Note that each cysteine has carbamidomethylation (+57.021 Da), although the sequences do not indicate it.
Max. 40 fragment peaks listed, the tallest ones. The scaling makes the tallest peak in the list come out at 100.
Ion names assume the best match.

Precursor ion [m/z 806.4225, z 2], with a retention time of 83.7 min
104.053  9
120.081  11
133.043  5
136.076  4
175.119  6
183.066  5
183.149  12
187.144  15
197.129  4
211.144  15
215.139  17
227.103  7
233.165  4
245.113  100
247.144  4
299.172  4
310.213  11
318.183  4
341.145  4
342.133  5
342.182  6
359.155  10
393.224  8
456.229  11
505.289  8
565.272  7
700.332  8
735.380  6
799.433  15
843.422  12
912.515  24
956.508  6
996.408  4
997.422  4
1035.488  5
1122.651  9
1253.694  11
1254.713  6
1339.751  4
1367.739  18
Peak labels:
m/z 245.113: y2+ +PE
m/z 359.155: y3+ +N
m/z 700.332: y6+ +PLM
m/z 799.433: b7+
m/z 912.515: b8+ +L
m/z 505.289: b9++ +P
m/z 1122.651: b10+ +L
m/z 1253.694: b11+ +M
m/z 1367.739: b12+ +N
m/z 227.103: y2-H2O+
m/z 341.145: y3-H2O+
m/z 342.133: y3-NH3+
m/z 183.149: internal LP-CO
m/z 211.144: internal LP
m/z 342.182: internal PLM
m/z 456.229: internal PLMN
m/z 104.053: immonium M
Interpretation: ALRESIELPLMNPE
Reliability: 90%
Modifications: none | Elemental formula: C70H118N18O23S | Explained intensity: 63% | Backbone bonds with an ion: 6 of 13 | Specificity: one end was not made by the enzyme

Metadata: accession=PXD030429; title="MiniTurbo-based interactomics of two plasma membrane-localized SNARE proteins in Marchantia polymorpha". Organism of origin: Marchantia polymorpha. Digestion protease: trypsin. Fragment spectra were generated by HCD and measured on Q Exactive.